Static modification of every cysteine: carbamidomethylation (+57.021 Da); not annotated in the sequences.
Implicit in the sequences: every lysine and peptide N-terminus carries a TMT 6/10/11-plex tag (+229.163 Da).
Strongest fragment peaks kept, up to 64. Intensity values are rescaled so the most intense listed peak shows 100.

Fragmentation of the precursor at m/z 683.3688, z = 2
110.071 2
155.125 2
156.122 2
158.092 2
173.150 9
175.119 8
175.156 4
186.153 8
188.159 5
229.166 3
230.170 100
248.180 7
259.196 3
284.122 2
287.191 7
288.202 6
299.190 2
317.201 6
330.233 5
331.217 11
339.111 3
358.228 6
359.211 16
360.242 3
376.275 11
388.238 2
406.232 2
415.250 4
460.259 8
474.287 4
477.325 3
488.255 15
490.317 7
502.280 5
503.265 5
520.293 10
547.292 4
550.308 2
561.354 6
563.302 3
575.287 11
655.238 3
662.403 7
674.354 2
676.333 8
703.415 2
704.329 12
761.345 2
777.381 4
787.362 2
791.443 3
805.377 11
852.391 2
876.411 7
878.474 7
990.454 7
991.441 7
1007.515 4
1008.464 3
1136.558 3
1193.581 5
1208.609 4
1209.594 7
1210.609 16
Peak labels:
* 376.275 = y1
* 490.317 = y2
* 561.354 = y3
* 662.403 = y4
* 791.443 = y5
* 878.474 = y6
* 1007.515 = y7
* 359.211 = b1
* 488.255 = b2
* 575.287 = b3
* 704.329 = b4
* 805.377 = b5
* 876.411 = b6
* 990.454 = b7
* 787.362 = b5-H2O
* 331.217 = a1
* 460.259 = a2
* 547.292 = a3
* 676.333 = a4
* 777.381 = a5
* 674.354 = prec-H2O++
* 230.170 = tag ion
Peptide matches:
1. EESETANK [99%]
PTMs: only the fixed ones; Precursor mass error: +3.0 ppm; Intensity explained: 58%; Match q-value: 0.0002; Protein match: DNA topoisomerase 2-beta (TOP2B, Q02880); Position in protein: 35-42; Observed mass: 1364.723 Da; Residues whose order the peaks leave open: none

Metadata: Sampled organism(s): Homo sapiens. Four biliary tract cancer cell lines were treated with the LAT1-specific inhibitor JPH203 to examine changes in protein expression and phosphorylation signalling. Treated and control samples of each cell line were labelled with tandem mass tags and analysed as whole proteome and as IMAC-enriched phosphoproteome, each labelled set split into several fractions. Sample conditions: strain: KKU-055; material: biliary tract cancer cells; extract: whole proteome. Proteins were subjected to digestion with trypsin. Measured on Q Exactive.